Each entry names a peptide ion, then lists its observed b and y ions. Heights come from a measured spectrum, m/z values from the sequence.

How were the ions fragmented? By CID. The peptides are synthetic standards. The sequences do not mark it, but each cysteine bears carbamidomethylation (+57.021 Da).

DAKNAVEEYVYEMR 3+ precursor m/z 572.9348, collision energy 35
175.119   8 = y(1)
187.071   2 = b(2)
215.108   2 = b(4)++
250.627   1 = b(5)++
299.636   3 = y(4)++
300.161   4 = b(6)++
306.159   10 = y(2)
315.166   3 = b(3)
349.171   9 = y(5)++
364.682   3 = b(7)++
429.209   15 = b(4)
430.702   14 = y(6)++
435.202   19 = y(3)
495.223   11 = y(7)++
500.246   9 = b(5)
510.735   68 = b(9)++
560.269   77 = b(10)++
598.265   100 = y(4)
599.315   42 = b(6)
609.279   4 = y(9)++
641.801   17 = b(11)++
644.798   9 = y(10)++
697.334   41 = y(5)
701.819   4 = y(11)++
706.322   23 = b(12)++
728.357   13 = b(7)
765.867   4 = y(12)++
771.843   19 = b(13)++
801.385   3 = y(13)++
857.400   17 = b(8)
860.397   11 = y(6)
989.440   3 = y(7)
1020.463   16 = b(9)
1118.482   2 = y(8)
1119.532   5 = b(10)

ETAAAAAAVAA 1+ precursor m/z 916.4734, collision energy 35
515.246   2 = b(6)
586.283   2 = b(7)
657.320   8 = b(8)
756.389   11 = b(9)
827.426   100 = b(10)

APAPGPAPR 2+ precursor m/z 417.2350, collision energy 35
169.097   31 = b(2)
220.634   1 = y(4)++
240.134   39 = b(3)
249.145   4 = y(5)++
272.172   3 = y(2)
297.672   59 = y(6)++
333.190   53 = y(7)++
337.187   3 = b(4)
381.716   28 = y(8)++
394.208   6 = b(5)
440.262   9 = y(4)
497.283   9 = y(5)
594.336   100 = y(6)
665.373   26 = y(7)